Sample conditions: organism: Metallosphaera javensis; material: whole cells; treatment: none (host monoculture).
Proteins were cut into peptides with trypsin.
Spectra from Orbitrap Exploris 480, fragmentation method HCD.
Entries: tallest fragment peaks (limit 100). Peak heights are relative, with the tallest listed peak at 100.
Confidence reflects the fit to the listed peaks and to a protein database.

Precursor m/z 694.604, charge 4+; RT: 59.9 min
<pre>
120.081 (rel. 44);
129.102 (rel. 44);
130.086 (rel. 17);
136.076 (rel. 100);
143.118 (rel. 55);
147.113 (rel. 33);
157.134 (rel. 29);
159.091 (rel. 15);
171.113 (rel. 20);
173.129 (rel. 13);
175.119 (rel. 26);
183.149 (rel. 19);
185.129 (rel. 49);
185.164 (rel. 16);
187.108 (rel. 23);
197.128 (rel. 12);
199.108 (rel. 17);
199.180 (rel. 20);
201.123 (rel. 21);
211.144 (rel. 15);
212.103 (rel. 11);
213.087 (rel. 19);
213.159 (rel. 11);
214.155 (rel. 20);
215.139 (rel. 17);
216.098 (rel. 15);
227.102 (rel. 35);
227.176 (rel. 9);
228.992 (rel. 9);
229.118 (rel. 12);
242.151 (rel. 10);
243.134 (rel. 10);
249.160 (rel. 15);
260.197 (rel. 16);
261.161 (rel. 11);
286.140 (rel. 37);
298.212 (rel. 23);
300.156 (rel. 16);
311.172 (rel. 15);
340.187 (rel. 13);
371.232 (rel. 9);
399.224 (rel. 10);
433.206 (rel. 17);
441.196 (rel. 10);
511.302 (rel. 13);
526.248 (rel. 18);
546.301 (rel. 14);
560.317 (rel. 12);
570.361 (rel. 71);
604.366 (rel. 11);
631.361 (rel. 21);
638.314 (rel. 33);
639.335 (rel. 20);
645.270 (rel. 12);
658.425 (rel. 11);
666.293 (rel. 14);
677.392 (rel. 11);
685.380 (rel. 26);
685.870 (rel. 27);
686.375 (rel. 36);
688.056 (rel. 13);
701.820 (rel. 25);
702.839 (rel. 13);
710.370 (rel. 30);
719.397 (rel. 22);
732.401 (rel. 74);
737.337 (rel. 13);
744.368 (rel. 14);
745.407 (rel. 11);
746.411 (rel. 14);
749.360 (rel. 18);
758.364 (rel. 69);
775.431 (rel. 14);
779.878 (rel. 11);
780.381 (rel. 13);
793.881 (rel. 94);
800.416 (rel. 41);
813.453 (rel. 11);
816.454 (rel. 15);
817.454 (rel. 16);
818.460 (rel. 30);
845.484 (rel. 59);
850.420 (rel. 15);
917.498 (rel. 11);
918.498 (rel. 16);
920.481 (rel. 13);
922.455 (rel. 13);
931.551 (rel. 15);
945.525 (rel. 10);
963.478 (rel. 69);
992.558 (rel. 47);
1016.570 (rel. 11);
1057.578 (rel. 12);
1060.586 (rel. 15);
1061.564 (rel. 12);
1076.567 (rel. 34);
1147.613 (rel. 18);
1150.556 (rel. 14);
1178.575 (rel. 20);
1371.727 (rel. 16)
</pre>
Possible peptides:
1) IAIVDVDGHHGDGTQALLYDDPNVLK 99%
Neutral mass: 2774.387 Da
Residues whose order the peaks leave open: I1-A2, V4-H9, H10-Q15, P22-V24
Annotated peaks:
129.10 → y1-H2O+
130.09 → y1-NH3+
136.08 → immonium Y
147.11 → y1+
157.13 → a2+
185.13 → b2+
260.20 → y2+
298.21 → b3+
311.17 → int PNV
399.22 → int AIVD
570.36 → y5+
685.38 → y6+
685.87 → y12-H2O++
686.38 → y12-H2O++ isotope
749.36 → b15-H2O++
758.36 → b15++
793.88 → b16++
800.42 → y7+
850.42 → b17++
920.48 → b9+
963.48 → y8+
1076.57 → y9+
1371.73 → y12-NH3+